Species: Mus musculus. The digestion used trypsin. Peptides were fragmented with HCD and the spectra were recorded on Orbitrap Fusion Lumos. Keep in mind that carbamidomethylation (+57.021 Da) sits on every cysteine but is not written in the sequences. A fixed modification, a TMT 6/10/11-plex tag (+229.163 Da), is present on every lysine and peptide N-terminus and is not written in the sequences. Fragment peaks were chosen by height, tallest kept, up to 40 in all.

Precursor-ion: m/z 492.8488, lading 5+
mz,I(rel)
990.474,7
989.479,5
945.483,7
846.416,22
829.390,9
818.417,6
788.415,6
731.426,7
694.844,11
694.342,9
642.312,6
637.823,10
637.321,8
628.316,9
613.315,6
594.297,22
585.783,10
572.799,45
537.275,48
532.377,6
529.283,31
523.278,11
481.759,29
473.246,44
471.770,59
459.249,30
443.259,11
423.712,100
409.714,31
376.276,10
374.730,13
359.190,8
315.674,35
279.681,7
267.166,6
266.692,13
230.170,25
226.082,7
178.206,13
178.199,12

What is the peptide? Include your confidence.
  REDSEVQNESDGHTDRK - 0.99

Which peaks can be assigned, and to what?
230.17 cleaved tag
266.69 y2++
315.67 b3++
359.19 b4++
374.73 y4++
376.28 y1
423.71 b5++
443.26 y5++
471.77 y6++
473.25 b6++
529.28 y7++
532.38 y2
537.28 b7++
572.80 y8++
585.78 b8-NH3++
594.30 b8++
613.32 b3-NH3
628.32 y9-H2O++
637.32 y9++
637.82 y9++ isotope
694.34 y10++
694.84 y10++ isotope
731.43 y4-NH3
818.42 a5
829.39 b5-NH3
846.42 b5
945.48 b6

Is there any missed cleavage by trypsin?
Missed after R1 and R16; count 2.

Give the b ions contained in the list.
b3, b4, b5, b6, b7 and b8.